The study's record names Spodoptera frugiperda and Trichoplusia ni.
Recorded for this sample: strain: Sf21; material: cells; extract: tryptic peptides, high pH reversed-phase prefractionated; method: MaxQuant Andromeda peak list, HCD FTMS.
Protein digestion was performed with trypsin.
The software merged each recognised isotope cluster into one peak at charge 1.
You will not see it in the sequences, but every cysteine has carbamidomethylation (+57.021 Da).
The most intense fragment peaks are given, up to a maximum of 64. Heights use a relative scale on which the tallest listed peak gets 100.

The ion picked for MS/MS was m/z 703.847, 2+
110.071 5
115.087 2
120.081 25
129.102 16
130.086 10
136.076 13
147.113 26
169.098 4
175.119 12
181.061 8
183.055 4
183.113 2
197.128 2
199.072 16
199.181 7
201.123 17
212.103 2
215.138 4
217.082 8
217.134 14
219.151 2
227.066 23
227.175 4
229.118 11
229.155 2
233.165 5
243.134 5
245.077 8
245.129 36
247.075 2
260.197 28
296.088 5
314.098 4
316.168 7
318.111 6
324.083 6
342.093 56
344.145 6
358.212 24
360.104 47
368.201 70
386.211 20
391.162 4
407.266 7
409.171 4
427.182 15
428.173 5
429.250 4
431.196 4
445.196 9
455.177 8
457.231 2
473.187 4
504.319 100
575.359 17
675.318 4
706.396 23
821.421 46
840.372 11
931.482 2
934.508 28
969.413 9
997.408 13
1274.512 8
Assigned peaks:
y1 +K	147.113
y2 +L	260.197
y3 +F	407.266
y4 +P	504.319
y5 +A	575.359
y6 +M	706.396
y7 +D	821.421
y8 +L	934.508
b2 +ED	245.077
b3 +D	360.104
b4 +L	473.187
y1-H2O	129.102
y1-NH3	130.086
b2-H2O	227.066
b3-H2O	342.093
b4-H2O	455.177
a2	217.082
a4	445.196
AP internal	169.098
LL-CO internal	199.181
DL-CO internal	201.123
PF-CO internal	217.134
LL internal	227.175
DL internal	229.118
PF internal	245.129
DM internal	247.075
APF internal	316.168
DMA internal	318.111
DDL internal	344.145
PFL internal	358.212
APFL internal	429.250
LDMA internal	431.196
DDLL internal	457.231
imm. F	120.081
Peptide: EDDLLDMAPFLK [high, 99%]
PTMs: none; Molecular formula: C63H99N13O21S; Theoretical neutral mass: 1405.6799 Da; Explained intensity: 71%; Bonds covered: 10 of 11; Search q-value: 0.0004; Order not fixed by the main ion series: E1-D2